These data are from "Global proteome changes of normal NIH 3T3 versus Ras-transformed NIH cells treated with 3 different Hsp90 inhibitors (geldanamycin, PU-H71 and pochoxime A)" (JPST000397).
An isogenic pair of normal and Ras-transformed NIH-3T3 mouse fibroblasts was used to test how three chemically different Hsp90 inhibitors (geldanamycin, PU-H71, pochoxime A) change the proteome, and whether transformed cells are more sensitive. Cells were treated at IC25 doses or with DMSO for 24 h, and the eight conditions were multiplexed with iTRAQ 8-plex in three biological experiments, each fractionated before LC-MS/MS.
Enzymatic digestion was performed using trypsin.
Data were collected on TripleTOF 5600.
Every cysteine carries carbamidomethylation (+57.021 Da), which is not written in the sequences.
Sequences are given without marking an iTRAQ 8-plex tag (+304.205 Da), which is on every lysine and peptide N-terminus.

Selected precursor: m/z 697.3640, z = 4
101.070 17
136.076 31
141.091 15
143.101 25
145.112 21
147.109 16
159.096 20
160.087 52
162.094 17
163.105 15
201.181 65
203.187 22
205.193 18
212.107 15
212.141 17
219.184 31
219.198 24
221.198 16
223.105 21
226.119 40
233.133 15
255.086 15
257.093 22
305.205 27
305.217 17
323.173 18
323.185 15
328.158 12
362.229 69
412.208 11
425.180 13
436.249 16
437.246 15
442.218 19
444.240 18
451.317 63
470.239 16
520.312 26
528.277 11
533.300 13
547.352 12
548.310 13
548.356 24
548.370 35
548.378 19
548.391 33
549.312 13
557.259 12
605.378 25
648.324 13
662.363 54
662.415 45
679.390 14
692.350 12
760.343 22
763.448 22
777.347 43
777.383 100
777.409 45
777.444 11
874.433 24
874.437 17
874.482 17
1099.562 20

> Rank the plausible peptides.
GWNDPPQFSYGLQTQTGGPK
Chance of being right: 99%

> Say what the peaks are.
mz,ion
101.070,Imm-Q
136.076,Imm-Y
323.173,int PPQ
362.229,b(1)
451.317,y(1)
470.239,int PPQF
520.312,a(2)
548.310,b(2)
548.370,y(2)
662.363,b(3)
662.415,y(4)
760.343,b(4)-NH3
763.448,y(5)
777.383,b(4)
874.437,b(5)
874.482,y(6)-NH3
1099.562,b(7)

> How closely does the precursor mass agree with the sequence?
Taking 697.3644 as the calculated m/z, the error equals -0.6 ppm.

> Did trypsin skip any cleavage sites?
Missed cleavages: none.

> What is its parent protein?
Steroid receptor RNA activator 1 (Sra1, Q80VJ2), residues 14 to 33.

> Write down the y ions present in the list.
y1, y2, y4 and y5.